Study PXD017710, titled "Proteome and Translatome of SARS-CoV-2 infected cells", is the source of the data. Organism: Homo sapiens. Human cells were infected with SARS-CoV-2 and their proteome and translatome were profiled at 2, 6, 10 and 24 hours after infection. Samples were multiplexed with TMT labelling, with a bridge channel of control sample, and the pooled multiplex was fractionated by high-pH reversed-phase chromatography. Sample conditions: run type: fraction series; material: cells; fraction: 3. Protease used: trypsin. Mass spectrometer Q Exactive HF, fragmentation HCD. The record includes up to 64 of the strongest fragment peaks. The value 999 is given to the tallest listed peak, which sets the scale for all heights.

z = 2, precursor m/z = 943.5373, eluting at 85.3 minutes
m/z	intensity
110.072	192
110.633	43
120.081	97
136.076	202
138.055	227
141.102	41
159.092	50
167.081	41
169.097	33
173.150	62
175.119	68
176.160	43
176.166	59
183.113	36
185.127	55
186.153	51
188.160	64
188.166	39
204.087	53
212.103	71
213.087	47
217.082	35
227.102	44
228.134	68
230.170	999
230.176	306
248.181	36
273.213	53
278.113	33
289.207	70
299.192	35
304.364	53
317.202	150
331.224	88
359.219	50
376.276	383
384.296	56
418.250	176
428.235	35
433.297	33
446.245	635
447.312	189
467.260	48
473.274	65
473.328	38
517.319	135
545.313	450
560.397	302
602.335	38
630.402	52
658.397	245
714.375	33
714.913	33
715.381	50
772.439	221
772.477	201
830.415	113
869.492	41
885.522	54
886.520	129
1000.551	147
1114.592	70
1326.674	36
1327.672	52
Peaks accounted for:
y1 +K(+229.16) 376.276
y2 +A 447.312
y3 +L 560.397
y5 +PD 772.477
y6 +N 886.520
b1 +(+229.16)-S 317.202
b2 +E 446.245
b3 +V 545.313
b4 +L 658.397
b5 +N 772.439
b6 +I 885.522
b7 +D 1000.551
b8 +N 1114.592
b10 +PD 1326.674
y6-NH3 869.492
b2-H2O 428.235
a1 289.207
a2 418.250
a3 517.319
a4 630.402
internal LA 185.127
internal NP 212.103
internal PD 213.087
internal LN 228.134
intact tag 230.170
b10 iso1 1327.672
Match: (+229.16)-SEVLNIDNPDLAK(+229.16)
Confidence: 99%
Other contenders: none
Modifications: a TMT 6/10/11-plex tag on the N-terminus and a TMT 6/10/11-plex tag on K13
Calculated mass: 1885.0562 Da
Precursor mass error: +2.0 ppm
Explained intensity: 66%
Cleavages seen: 11 of 12
Protein match: tRNA wybutosine-synthesizing protein 5 (TYW5, A2RUC4)
Protein positions: 195-207
Precursor neutral mass: 1885.060 Da
Order not shown by the fragments: P9-D10